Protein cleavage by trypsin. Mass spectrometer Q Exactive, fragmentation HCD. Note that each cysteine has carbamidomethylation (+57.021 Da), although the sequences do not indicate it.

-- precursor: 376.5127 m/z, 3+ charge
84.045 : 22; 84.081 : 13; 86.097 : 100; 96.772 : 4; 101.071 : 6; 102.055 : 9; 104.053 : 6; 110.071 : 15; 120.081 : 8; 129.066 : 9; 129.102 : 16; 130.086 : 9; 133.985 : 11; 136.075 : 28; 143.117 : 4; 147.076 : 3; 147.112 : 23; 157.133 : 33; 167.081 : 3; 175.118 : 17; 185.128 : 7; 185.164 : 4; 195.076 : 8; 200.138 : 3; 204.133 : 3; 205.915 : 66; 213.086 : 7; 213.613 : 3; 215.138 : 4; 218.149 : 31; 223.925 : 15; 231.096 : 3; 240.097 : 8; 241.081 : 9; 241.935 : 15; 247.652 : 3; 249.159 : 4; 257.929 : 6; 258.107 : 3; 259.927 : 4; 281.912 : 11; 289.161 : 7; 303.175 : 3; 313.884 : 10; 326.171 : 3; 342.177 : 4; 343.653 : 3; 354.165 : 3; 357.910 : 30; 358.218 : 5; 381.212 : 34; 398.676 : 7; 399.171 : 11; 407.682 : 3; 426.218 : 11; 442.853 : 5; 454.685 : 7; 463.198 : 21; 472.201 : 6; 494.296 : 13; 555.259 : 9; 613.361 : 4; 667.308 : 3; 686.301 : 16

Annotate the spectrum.
175.118: y1, 289.161: y2, 426.218: y3, 213.613: y3^2, 555.259: y4, 686.301: y5, 343.653: y5^2, 407.682: y6^2, 472.201: y7^2, 185.128: b2, 398.676: y6-H2O^2, 399.171: y6-NH3^2, 463.198: y7-H2O^2, 157.133: a2, 84.045: immonium E-H2O, 86.097: immonium L/I, 101.071: immonium Q, 102.055: immonium E, 104.053: immonium M, 110.071: immonium H

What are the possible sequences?
1) ALEQMEHNR	almost certain

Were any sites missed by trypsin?
None were missed.

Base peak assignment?
The ion at m/z 86.097 is immonium L/I, corresponding to the immonium ion of leucine or isoleucine.

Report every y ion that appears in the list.
y1, y2, y3, y4, y5, y6 and y7.